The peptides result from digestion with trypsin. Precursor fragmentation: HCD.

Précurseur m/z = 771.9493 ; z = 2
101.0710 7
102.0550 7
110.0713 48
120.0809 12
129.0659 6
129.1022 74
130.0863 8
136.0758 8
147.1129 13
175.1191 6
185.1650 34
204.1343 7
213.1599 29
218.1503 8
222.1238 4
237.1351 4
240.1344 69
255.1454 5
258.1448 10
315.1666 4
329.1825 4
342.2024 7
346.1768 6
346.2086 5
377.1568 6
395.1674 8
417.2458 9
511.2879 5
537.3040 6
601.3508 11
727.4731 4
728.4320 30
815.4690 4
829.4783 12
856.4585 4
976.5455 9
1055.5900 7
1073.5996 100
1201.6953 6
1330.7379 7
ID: LVEKPFTPTLAQAK, probability 99%
PTMs: none
Formula: C72H119N17O20
Calculated mass: 1541.8817 Da
Mass error: +1.5 ppm
Matched intensity: 81%
Bond coverage: 10 of 13
Neutral mass: 1541.884 Da
Termini: one end was not made by the enzyme
Order not shown by the fragments: L1-V2, P8-L10
Identified fragments: 147.11 [y1], 218.15 [y2], 346.21 [y3], 417.25 [y4], 728.43 [y7], 829.48 [y8], 976.55 [y9], 1073.60 [y10], 537.30 [y10++], 1201.70 [y11], 601.35 [y11++], 1330.74 [y12], 213.16 [b2], 342.20 [b3], 815.47 [b7], 129.10 [y1-H2O], 130.09 [y1-NH3], 329.18 [y3-NH3], 1055.59 [y10-H2O], 185.17 [a2], 240.13 [internal EK-H2O], 258.14 [internal EK], 346.18 [internal PFT], 511.29 [internal PTLAQ], 101.07 [imm. Q], 102.06 [imm. E], 120.08 [imm. F]